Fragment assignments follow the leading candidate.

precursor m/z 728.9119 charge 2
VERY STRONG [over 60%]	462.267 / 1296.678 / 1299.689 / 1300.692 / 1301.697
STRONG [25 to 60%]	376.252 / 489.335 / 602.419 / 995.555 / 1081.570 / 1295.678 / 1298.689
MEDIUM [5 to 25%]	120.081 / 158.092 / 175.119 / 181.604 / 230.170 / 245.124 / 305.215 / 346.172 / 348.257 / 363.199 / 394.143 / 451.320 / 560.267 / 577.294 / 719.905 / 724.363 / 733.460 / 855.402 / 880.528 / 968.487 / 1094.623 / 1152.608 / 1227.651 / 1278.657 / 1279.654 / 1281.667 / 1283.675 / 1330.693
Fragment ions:
* 175.119 = y1 +R
* 363.199 = y3 +TS
* 462.267 = y4 +V
* 577.294 = y5 +D
* 724.363 = y6 +F
* 855.402 = y7 +M
* 968.487 = y8 +I
* 1081.570 = y9 +I
* 376.252 = b1 +(tmtpro)-A
* 489.335 = b2 +I
* 602.419 = b3 +I
* 733.460 = b4 +M
* 880.528 = b5 +F
* 995.555 = b6 +D
* 1094.623 = b7 +V
* 158.092 = y1-NH3
* 245.124 = y2-NH3
* 346.172 = y3-NH3
* 560.267 = y5-NH3
* 348.257 = a1
* 719.905 = prec-H2O^2+
* 394.143 = internal-MFD
* 120.081 = imm(F)
* 305.215 = tag ion
Suggested sequence: (tmtpro)-AIIMFDVTSR 99%
Elemental formula: C59[13C]7H110N14[15N]2O18S; Calculated monoisotopic mass: 1455.8080 Da; Error: +0.8 ppm; Share of listed intensity explained: 46%; Bond coverage: 8 of 9; Specificity: one end was not made by the enzyme

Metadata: This one is from Mus musculus. Protein cleavage by trypsin. How were the spectra acquired? On Orbitrap Eclipse, using HCD.